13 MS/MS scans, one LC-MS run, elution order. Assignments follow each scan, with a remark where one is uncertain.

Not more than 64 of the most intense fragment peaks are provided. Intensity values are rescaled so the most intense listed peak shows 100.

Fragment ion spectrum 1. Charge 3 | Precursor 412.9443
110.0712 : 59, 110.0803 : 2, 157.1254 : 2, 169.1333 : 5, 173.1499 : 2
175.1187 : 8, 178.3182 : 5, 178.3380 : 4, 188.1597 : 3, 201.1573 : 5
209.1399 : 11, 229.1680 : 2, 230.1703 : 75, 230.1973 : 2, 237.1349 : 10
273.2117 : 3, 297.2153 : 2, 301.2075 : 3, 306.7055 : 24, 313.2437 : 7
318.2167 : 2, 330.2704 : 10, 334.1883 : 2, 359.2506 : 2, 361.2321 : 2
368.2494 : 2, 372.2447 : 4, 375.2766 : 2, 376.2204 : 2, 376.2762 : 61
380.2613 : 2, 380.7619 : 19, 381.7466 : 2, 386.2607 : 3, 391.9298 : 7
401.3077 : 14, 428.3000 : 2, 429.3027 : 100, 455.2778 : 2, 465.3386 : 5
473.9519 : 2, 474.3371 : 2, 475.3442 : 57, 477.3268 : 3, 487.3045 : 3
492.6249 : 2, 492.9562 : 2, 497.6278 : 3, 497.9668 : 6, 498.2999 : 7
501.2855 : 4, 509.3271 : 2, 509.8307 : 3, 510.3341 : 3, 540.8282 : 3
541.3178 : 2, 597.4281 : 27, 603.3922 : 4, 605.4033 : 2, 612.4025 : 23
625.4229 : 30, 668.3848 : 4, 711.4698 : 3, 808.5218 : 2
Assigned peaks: 376.2762 is y1+ +K[+229.1629]; 475.3442 is y2+ +V; 612.4025 is y3+ +H; 306.7055 is y3++; 711.4698 is y4+ +V; 808.5218 is y5+ +P; 429.3027 is b2+ +K[+229.1629]A; 625.4229 is b4+ +PV; 381.7466 is b5++ +H; 359.2506 is y1-NH3+; 509.3271 is b3-NH3+; 330.2704 is a1+; 401.3077 is a2+; 597.4281 is a4+; 209.1399 is internal VH-CO; 237.1349 is internal VH; 334.1883 is internal PVH; 110.0712 is Imm-H; 230.1703 is intact tag
Proposed peptide: K[+229.1629]APVHVK[+229.1629] - medium
Neutral mass: 1235.811 Da

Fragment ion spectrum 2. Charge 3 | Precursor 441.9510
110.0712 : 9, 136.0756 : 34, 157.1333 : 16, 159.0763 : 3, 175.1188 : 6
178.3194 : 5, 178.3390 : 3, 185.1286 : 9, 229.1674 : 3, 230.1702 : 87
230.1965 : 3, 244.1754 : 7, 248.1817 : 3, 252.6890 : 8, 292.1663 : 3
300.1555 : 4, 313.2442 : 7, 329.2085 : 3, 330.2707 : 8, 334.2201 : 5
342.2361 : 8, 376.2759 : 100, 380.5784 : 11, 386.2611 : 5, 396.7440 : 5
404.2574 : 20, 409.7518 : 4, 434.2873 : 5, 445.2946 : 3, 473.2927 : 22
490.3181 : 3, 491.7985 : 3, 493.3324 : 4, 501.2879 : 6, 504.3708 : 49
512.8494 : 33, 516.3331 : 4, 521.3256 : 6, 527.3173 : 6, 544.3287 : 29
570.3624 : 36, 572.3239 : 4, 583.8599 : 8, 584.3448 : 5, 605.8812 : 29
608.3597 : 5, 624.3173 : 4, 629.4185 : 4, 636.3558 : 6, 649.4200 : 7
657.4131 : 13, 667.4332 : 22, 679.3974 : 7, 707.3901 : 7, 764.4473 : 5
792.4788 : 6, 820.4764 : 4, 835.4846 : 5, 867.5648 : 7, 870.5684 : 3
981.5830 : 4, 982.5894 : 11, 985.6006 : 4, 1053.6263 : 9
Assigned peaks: none made
Proposed peptide: unassigned
Neutral mass: 1322.831 Da

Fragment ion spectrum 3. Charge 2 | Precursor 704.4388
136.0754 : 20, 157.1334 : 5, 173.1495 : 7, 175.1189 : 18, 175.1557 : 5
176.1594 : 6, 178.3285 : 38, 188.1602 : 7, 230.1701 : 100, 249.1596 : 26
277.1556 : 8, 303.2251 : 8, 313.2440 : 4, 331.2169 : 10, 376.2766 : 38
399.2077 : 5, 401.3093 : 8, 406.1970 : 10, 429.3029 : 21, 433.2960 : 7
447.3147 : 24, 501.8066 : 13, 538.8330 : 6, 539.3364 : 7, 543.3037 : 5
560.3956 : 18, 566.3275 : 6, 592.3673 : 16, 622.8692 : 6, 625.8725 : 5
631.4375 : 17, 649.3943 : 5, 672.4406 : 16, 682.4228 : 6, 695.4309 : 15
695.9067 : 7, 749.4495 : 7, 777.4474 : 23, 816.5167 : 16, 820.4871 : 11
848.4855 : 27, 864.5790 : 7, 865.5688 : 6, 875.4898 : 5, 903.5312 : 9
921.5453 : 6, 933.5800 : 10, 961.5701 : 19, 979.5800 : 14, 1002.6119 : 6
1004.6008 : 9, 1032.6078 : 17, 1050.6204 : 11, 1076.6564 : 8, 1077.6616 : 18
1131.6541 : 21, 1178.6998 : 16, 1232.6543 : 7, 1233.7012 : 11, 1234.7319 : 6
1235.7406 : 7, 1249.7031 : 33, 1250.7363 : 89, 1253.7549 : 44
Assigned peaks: 376.2766 is y1+ +K[+229.1629]; 447.3147 is y2+ +A; 560.3956 is y3+ +L; 631.4375 is y4+ +A; 816.5167 is y6+ +GQ; 979.5800 is y7+ +Y; 1050.6204 is y8+ +A; 429.3029 is b2+ +K[+229.1629]A; 592.3673 is b3+ +Y; 649.3943 is b4+ +G; 777.4474 is b5+ +Q; 848.4855 is b6+ +A; 961.5701 is b7+ +L; 1032.6078 is b8+ +A; 401.3093 is a2+; 749.4495 is a5+; 820.4871 is a6+; 933.5800 is a7+; 695.4309 is parent-H2O++; 136.0754 is Imm-Y; 230.1701 is intact tag
Proposed peptide: K[+229.1629]AYGQALAK[+229.1629] - fairly high / [+229.1629]-KAYGQALAK[+229.1629] - very low
Organism: Homo sapiens | Neutral mass: 1406.863 Da

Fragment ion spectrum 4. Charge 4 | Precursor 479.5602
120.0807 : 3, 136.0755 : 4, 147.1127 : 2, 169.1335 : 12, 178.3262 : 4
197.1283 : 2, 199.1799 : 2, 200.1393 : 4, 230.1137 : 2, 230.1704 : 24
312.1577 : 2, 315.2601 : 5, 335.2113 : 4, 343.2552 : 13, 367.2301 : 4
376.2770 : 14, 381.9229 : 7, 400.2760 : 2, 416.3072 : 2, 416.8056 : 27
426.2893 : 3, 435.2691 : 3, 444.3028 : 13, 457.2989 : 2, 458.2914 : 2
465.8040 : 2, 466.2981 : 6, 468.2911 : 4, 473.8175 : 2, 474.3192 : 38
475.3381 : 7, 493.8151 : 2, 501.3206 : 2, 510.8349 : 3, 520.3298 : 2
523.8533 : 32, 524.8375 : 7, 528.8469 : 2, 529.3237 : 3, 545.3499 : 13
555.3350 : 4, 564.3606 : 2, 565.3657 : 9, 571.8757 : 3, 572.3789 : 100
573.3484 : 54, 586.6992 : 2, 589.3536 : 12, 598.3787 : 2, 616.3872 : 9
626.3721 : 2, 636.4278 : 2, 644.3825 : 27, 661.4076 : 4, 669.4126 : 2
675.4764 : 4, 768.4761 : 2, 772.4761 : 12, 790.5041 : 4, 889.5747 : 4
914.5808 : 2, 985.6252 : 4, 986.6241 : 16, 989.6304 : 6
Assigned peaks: 376.2770 is y1+ +K[+229.1629]; 416.8056 is y3++ +K[+229.1629]V; 474.3192 is y4++ +D; 523.8533 is y5++ +V; 572.3789 is y6++ +P; 381.9229 is y6+++; 772.4761 is b5+; 435.2691 is b6++ +P; 465.8040 is y4-NH3++; 197.1283 is b2-H2O+; 312.1577 is internal PVD; 669.4126 is internal K[+229.1629]PVD; 230.1704 is intact tag
Proposed peptide: LTEAK[+229.1629]PVDK[+229.1629]VK[+229.1629] - high
Organism: Homo sapiens | Neutral mass: 1914.212 Da

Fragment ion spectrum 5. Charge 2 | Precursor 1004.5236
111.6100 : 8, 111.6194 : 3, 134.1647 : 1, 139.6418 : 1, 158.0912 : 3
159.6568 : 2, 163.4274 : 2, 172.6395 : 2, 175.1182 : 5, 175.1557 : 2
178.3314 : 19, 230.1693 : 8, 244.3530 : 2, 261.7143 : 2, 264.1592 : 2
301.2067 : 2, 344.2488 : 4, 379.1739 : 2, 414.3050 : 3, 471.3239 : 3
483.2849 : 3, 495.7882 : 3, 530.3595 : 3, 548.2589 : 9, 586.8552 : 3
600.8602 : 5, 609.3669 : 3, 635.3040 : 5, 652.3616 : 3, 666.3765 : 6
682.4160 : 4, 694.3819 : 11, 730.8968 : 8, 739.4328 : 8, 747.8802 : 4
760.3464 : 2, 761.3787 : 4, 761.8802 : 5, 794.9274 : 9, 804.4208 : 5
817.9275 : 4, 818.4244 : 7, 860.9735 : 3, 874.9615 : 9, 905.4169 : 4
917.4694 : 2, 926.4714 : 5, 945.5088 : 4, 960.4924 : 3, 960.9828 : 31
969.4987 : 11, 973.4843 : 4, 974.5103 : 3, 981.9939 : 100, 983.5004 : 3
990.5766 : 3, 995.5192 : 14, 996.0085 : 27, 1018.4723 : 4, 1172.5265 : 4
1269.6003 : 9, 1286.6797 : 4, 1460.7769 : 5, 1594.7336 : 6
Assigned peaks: 175.1182 is y1+ +R; 548.2589 is y5+; 1018.4723 is y9+; 1269.6003 is y12+ +PPG; 635.3040 is y12++; 1594.7336 is y17+; 414.3050 is b1+ +[+229.1629]-R[+28.0313]; 471.3239 is b2+ +G; 682.4160 is b5+ +GPG; 739.4328 is b6+ +G; 990.5766 is b9+ +PPG; 495.7882 is b9++; 600.8602 is b11++ +PL; 666.3765 is b12++ +M; 1460.7769 is b13+ +E; 730.8968 is b13++; 794.9274 is b14++ +Q; 917.4694 is b17++ +MGG; 158.0912 is y1-NH3+; 760.3464 is y16-H2O++; 995.5192 is parent-H2O++; 996.0085 is parent-NH3++; 230.1693 is intact tag
Proposed peptide: [+229.1629]-R[+28.0313]GGPGGPPGPLMEQMGGR - fairly high
Organism: Homo sapiens | Neutral mass: 2007.033 Da

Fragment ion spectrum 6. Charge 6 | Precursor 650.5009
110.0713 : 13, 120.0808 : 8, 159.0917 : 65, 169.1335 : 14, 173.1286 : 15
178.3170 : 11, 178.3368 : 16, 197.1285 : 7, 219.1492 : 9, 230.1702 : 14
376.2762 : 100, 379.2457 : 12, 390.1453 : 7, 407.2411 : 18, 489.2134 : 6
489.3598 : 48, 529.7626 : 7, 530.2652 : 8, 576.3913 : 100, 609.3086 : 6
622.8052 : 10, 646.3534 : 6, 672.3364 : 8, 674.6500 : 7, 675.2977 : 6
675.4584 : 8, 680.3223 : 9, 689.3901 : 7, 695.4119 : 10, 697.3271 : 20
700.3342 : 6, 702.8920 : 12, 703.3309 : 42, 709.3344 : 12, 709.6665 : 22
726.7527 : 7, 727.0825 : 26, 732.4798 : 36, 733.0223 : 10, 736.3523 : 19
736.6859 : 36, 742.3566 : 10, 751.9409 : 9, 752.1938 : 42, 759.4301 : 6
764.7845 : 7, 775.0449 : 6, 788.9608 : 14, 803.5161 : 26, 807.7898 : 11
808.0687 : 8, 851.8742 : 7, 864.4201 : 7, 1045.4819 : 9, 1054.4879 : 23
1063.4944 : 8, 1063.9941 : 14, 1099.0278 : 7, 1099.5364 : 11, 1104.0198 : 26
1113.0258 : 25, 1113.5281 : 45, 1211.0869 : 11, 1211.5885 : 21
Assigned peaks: 376.2762 is y1+ +K[+229.1629]; 489.3598 is y2+ +L; 576.3913 is y3+ +S; 675.4584 is y4+ +V; 732.4798 is y5+ +G; 803.5161 is y6+ +A; 407.2411 is b4+; 529.7626 is b10++; 622.8052 is b11++ +W; 672.3364 is b12++ +V; 680.3223 is b19+++; 1063.4944 is b20++ +S; 709.3344 is b20+++; 1113.0258 is b21++ +V; 742.3566 is b21+++; 1211.0869 is b23++ +PV; 1054.4879 is b20-H2O++; 1104.0198 is b21-H2O++; 379.2457 is a4+; 169.1335 is internal VP-CO; 197.1285 is internal VP; 390.1453 is internal SGMN; 110.0713 is Imm-H; 159.0917 is Imm-W; 230.1702 is intact tag; 530.2652 is b10++ iso1; 709.6665 is b20+++ iso1; 1063.9941 is b20++ iso1; 1113.5281 is b21++ iso1; 1211.5885 is b23++ iso1
Proposed peptide: LGVHPLSC[+57.0215]HGWVLGEHGDSSVPVWSGMNVAGVSLK[+229.1629] - fairly high
Organism: Homo sapiens | Neutral mass: 3896.962 Da

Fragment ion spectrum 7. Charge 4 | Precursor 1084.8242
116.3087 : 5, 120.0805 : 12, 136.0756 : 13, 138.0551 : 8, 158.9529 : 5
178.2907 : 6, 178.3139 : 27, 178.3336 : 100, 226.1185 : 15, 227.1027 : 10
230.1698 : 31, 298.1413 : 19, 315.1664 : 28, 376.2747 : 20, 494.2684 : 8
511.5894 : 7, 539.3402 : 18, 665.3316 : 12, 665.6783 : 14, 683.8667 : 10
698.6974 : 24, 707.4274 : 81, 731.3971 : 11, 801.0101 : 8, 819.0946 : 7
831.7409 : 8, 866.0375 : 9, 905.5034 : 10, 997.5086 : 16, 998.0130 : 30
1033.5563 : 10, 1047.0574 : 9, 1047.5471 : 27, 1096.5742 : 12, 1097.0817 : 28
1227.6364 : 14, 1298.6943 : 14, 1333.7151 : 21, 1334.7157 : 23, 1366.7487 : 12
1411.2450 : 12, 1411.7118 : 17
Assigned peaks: 376.2747 is y1+ +K[+229.1629]; 539.3402 is y2+ +Y; 707.4274 is y4+ +PA; 1333.7151 is y10+; 1366.7487 is b8+; 683.8667 is b8++; 997.5086 is b15++; 1047.0574 is b16++ +V; 1096.5742 is b17++ +V; 731.3971 is b17+++; 905.5034 is y6-H2O+; 1411.2450 is b24-NH3++; 298.1413 is internal PEA; 315.1664 is internal SVAG; 120.0805 is Imm-F; 136.0756 is Imm-Y; 230.1698 is intact tag; 998.0130 is b15++ iso1; 1097.0817 is b17++ iso1; 1334.7157 is y10+ iso1
Proposed peptide: [+229.1629]-MK[+229.1629]GYSFGHPSSVAGEVVFNTGLGGYPEAITDPAYK[+229.1629] selected as M+2 - low / [+229.1629]-MK[+229.1629]GYSFGHPSSVAGEVVFN[+0.9840]TGLGGYPEAITDPAYK[+229.1629] selected as M+1 - very low
Neutral mass: 4335.268 Da (M+2 peak)

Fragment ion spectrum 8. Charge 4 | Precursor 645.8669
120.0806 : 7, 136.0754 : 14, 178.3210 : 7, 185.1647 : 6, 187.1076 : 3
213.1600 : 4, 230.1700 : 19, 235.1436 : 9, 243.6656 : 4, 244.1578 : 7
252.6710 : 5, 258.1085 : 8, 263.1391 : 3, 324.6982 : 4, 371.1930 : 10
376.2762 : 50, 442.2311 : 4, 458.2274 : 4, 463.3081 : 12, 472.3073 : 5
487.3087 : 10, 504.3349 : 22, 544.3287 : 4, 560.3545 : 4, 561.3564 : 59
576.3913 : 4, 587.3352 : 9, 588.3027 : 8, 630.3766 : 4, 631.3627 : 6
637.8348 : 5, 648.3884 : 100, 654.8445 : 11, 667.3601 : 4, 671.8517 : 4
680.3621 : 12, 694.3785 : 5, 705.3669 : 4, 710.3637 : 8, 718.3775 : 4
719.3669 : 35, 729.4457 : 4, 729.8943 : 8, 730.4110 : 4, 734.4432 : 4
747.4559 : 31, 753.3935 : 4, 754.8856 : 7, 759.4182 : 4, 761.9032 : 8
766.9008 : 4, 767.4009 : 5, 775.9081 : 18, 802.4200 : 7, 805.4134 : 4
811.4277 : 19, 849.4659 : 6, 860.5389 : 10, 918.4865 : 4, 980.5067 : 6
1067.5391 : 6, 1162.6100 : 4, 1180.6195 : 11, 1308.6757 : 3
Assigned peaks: 376.2762 is y1+ +K[+229.1629]; 504.3349 is y2+ +Q; 252.6710 is y2++; 561.3564 is y3+ +G; 648.3884 is y4+ +S; 324.6982 is y4++; 747.4559 is y5+ +V; 860.5389 is y6+ +L; 263.1391 is b2+ +YV; 734.4432 is b4+ +NK[+229.1629]; 849.4659 is b5+ +D; 980.5067 is b6+ +M; 1067.5391 is b7+ +S; 1180.6195 is b8+ +I; 1308.6757 is b9+ +Q; 654.8445 is b9++; 719.3669 is b10++ +E; 775.9081 is b11++ +L; 811.4277 is b12++ +A; 487.3087 is y2-NH3+; 244.1578 is y2-NH3++; 544.3287 is y3-NH3+; 630.3766 is y4-H2O+; 631.3627 is y4-NH3+; 729.4457 is y5-H2O+; 1162.6100 is b8-H2O+; 710.3637 is b10-H2O++; 766.9008 is b11-H2O++; 767.4009 is b11-NH3++; 802.4200 is b12-H2O++; 235.1436 is a2+; 185.1647 is internal VL-CO; 187.1076 is internal VS; 213.1600 is internal VL; 258.1085 is internal QE; 371.1930 is internal IQE; 442.2311 is internal QELA; 458.2274 is internal SIQE; 472.3073 is internal NK[+229.1629]; 587.3352 is internal NK[+229.1629]D; 718.3775 is internal NK[+229.1629]DM; 136.0754 is Imm-Y; 230.1700 is intact tag
Proposed peptide: YVNK[+229.1629]DMSIQELAVLVSGQK[+229.1629] - high
Organism: Homo sapiens | Neutral mass: 2579.438 Da

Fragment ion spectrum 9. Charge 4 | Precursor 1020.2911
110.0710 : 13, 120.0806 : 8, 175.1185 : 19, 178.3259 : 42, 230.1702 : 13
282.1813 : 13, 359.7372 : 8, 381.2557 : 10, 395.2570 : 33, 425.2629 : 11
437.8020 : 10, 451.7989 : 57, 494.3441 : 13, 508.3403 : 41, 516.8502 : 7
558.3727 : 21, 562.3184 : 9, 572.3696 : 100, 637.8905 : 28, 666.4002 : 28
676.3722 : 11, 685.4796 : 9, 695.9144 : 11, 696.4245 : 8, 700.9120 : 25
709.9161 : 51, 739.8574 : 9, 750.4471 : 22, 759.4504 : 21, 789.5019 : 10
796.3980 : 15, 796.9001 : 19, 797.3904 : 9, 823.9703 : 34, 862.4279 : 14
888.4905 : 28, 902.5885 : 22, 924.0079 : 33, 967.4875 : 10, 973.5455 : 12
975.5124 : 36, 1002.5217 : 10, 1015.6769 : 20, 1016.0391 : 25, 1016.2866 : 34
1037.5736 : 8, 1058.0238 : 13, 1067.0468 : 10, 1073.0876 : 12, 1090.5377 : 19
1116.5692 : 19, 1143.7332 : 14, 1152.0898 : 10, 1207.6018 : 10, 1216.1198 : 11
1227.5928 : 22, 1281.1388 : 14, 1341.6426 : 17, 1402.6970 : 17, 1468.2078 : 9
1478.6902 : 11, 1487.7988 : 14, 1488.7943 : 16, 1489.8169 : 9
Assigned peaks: 175.1185 is y1+ +R; 425.2629 is y3+ +HL; 562.3184 is y4+ +H; 862.4279 is y7+ +GEN; 975.5124 is y8+ +L; 1090.5377 is y9+ +D; 1227.5928 is y10+ +H; 1341.6426 is y11+ +N; 1478.6902 is y12+ +H; 739.8574 is y12++; 796.3980 is y13++ +L; 1002.5217 is y17++; 1216.1198 is y21++; 359.7372 is b2++ +[+229.1629]-K[+229.1629]M; 789.5019 is b3+ +A; 395.2570 is b3++; 902.5885 is b4+ +L; 451.7989 is b4++; 1015.6769 is b5+ +I; 508.3403 is b5++; 1143.7332 is b6+ +Q; 572.3696 is b6++; 637.8905 is b7++ +M; 666.4002 is b8++ +G; 709.9161 is b9++ +S; 759.4504 is b10++ +V; 823.9703 is b11++ +E; 888.4905 is b12++ +E; 924.0079 is b13++ +A; 973.5455 is b14++ +V; 1037.5736 is b15++ +Q; 1073.0876 is b16++ +A; 1058.0238 is y18-NH3++; 1207.6018 is y21-NH3++; 700.9120 is b9-H2O++; 750.4471 is b10-H2O++; 110.0710 is Imm-H; 230.1702 is intact tag; 796.9001 is y13++ iso1
Proposed peptide: [+229.1629]-K[+229.1629]MALIQMGSVEEAVQALIDLHNHDLGENHHLR selected as M+1 - very low / [+229.1629]-K[+229.1629]MALIQMGSVEEAVQ[+0.9840]ALIDLHNHDLGENHHLR - very low
Neutral mass: 4077.135 Da (M+1 peak)

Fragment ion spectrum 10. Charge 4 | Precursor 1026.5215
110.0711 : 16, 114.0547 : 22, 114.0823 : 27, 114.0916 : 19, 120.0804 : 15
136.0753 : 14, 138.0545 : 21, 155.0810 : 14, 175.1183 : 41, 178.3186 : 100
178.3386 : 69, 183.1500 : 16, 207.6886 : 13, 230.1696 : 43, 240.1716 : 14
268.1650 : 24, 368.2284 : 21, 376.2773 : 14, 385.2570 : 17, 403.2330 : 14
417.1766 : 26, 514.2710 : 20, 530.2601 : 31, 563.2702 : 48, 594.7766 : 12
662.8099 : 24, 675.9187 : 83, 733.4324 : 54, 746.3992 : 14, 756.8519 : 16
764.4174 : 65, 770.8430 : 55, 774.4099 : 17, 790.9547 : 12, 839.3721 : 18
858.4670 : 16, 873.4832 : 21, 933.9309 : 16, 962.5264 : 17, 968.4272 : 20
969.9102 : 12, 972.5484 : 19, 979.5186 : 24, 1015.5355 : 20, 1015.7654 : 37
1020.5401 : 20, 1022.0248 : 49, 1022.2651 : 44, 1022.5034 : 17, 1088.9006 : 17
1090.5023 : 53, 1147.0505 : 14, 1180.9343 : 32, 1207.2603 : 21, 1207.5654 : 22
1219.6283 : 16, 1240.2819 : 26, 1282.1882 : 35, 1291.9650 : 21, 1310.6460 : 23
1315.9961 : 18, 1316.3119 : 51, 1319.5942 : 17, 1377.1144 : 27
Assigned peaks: 175.1183 is y1+ +R; 385.2570 is y3+ +PL; 675.9187 is y10++; 733.4324 is y11++ +D; 790.9547 is y12++ +D; 962.5264 is y15++ +LTE; 746.3992 is y18+++ +ALE; 1282.1882 is y21++ +PTQ; 1088.9006 is y27+++; 1180.9343 is y29+++ +FE; 563.2702 is b3+ +[+229.1629]-SMD; 839.3721 is b5+ +FE; 968.4272 is b6+ +E; 662.8099 is b9++ +AER; 770.8430 is b11++ +SE; 933.9309 is b14++ +PTQ; 1090.5023 is b17++ +ALE; 1147.0505 is b18++ +L; 1319.5942 is b21++ +TED; 1377.1144 is b22++ +D; 1207.2603 is b28+++; 1240.2819 is b29+++ +V; 368.2284 is y3-NH3+; 1022.0248 is parent-H2O++++; 1022.2651 is parent-NH3++++; 120.0804 is Imm-F; 230.1696 is intact tag
Proposed peptide: [+229.1629]-SMDFEEAERSEPTQALELTEDDIK[+229.1629]ED[-18.0106]GIVPLR - very low / [+229.1629]-SMDFEEAERSEPTQALELTEDDIK[+229.1629]E[-18.0106]DGIVPLR - very low
Neutral mass: 4102.057 Da

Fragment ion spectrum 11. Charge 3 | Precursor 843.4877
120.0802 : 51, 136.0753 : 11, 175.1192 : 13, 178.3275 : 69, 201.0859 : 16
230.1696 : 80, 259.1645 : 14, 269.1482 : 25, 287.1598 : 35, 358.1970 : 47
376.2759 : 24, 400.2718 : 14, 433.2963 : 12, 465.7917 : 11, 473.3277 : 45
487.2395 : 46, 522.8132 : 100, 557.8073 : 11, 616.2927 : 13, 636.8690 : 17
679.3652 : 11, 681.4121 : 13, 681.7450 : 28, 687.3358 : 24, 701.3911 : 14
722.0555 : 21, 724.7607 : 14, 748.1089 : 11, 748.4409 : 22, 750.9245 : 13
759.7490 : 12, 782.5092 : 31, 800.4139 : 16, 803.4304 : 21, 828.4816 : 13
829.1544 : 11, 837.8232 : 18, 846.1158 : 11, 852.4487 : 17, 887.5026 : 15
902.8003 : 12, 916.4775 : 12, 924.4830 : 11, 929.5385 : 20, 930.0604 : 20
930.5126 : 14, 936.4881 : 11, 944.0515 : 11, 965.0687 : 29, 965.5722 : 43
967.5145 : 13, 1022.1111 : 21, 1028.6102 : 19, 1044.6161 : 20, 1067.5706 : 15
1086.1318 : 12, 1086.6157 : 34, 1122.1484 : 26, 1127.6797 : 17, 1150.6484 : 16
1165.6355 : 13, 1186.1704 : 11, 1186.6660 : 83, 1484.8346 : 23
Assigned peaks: 376.2759 is y1+ +K[+229.1629]; 433.2963 is y2+ +G; 400.2718 is y5++ +PLR; 465.7917 is y6++ +M; 1044.6161 is y7+ +N; 522.8132 is y7++; 636.8690 is y9++ +LD; 701.3911 is y10++ +E; 750.9245 is y11++ +V; 1028.6102 is b7+; 1127.6797 is b8+ +V; 1484.8346 is b11+ +ELD; 782.5092 is y5-NH3+; 230.1696 is intact tag
Proposed peptide: [+229.1629]-TLAEIAK[+72.0211]VELDNMPLRGK[+229.1629] - very low
Neutral mass: 2527.441 Da

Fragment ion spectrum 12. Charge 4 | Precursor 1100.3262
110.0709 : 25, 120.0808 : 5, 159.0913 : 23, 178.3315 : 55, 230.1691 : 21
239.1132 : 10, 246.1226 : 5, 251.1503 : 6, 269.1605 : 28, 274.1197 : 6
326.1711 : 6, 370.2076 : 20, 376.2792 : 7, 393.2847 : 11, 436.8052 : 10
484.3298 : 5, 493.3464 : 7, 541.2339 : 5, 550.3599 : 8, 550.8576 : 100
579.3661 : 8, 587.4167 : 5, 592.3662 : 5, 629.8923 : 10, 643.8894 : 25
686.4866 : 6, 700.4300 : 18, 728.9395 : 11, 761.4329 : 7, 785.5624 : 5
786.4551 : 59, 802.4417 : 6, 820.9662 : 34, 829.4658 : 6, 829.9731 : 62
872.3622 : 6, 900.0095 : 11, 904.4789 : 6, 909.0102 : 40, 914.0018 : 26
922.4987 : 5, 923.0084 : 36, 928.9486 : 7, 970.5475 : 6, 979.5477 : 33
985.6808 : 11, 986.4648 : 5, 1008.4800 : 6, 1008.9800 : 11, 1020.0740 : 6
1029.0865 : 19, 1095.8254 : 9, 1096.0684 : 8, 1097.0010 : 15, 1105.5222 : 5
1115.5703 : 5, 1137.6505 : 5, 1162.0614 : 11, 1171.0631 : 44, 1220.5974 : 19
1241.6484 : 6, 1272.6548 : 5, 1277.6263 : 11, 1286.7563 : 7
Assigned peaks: 269.1605 is y2+ +HL; 370.2076 is y3+ +T; 872.3622 is y7+; 1008.4800 is y15++; 1171.0631 is y18++ +PLD; 1220.5974 is y19++ +V; 785.5624 is b3+ +[+229.1629]-K[+229.1629]VV; 393.2847 is b3++; 436.8052 is b4++ +S; 985.6808 is b5+ +L; 493.3464 is b5++; 550.8576 is b6++ +N[+0.9840]; 579.3661 is b7++ +G; 1286.7563 is b8+ +E; 643.8894 is b8++; 700.4300 is b9++ +L; 728.9395 is b10++ +G; 786.4551 is b11++ +D; 829.9731 is b12++ +S; 923.0084 is b13++ +W; 979.5477 is b14++ +I; 1029.0865 is b15++ +V; 251.1503 is y2-H2O+; 1162.0614 is y18-H2O++; 820.9662 is b12-H2O++; 914.0018 is b13-H2O++; 970.5475 is b14-H2O++; 1020.0740 is b15-H2O++; 1095.8254 is parent-NH3++++; 239.1132 is internal TH; 246.1226 is internal SW-CO; 274.1197 is internal SW; 326.1711 is internal PLD; 110.0709 is Imm-H; 159.0913 is Imm-W; 230.1691 is intact tag; 1008.9800 is y15++ iso1; 1096.0684 is parent-NH3++++ iso1
Proposed peptide: [+229.1629]-K[+229.1629]VVSLN[+0.9840]GELGDSWIVPLDNLTK[+229.1629]DDLDEEEDTHL selected as M+1 - fairly high
Organism: Homo sapiens | Neutral mass: 4397.276 Da (M+1 peak)

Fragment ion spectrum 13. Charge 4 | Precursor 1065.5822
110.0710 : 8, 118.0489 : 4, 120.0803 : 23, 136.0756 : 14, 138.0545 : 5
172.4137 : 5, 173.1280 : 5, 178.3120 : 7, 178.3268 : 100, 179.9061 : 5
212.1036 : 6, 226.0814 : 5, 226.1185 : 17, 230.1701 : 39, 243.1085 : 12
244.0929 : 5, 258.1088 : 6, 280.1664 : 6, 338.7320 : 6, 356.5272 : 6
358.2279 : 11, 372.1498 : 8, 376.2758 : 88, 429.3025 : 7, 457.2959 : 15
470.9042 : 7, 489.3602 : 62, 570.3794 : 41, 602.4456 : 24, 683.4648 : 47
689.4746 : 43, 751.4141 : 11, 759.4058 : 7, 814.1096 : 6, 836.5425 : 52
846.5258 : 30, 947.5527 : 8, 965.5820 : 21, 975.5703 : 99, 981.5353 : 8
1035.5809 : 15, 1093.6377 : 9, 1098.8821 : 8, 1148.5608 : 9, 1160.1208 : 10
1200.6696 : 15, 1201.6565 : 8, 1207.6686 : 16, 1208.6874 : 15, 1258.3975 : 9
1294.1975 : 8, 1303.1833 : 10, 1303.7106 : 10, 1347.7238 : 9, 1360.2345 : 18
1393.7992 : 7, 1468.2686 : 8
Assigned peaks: 376.2758 is y1+ +K[+229.1629]; 489.3602 is y2+ +I; 602.4456 is y3+ +L; 689.4746 is y4+ +S; 836.5425 is y5+ +F; 965.5820 is y6+ +E; 1093.6377 is y7+ +Q; 1207.6686 is y8+ +N; 1393.7992 is y10+ +SV; 358.2279 is b1+ +[+229.1629]-Q; 457.2959 is b2+ +V; 570.3794 is b3+ +L; 683.4648 is b4+ +L; 846.5258 is b5+ +Y; 975.5703 is b6+ +E; 1200.6696 is b8+ +PQ; 1160.1208 is b16++; 1303.7106 is b19++ +EGT; 1360.2345 is b20++ +L; 1468.2686 is b22-H2O++; 429.3025 is a2+; 226.1185 is internal PQ; 243.1085 is internal NQ; 258.1088 is internal QE; 372.1498 is internal NQE; 120.0803 is Imm-F; 136.0756 is Imm-Y; 230.1701 is intact tag
Proposed peptide: [+229.1629]-QVLLYEPQVN[+0.9840]SPK[+229.1629]DFTEGTLFSVNQEFSLIK[+229.1629] - very low / [+229.1629]-QVLLYEPQVNSPK[+229.1629]DFTEGTLFSVN[+0.9840]QEFSLIK[+229.1629] - very low
Neutral mass: 4258.300 Da

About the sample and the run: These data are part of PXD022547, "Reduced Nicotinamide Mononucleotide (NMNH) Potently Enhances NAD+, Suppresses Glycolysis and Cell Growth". In terms of species, the sample is from Homo sapiens. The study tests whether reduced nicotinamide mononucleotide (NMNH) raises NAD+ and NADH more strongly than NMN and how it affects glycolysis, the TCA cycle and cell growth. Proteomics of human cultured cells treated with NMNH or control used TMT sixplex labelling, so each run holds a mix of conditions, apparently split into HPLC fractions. Sample details: material: cultured cells. Proteins were subjected to digestion with trypsin. For these measurements the instrument was Orbitrap Fusion Lumos and fragmentation was done by HCD.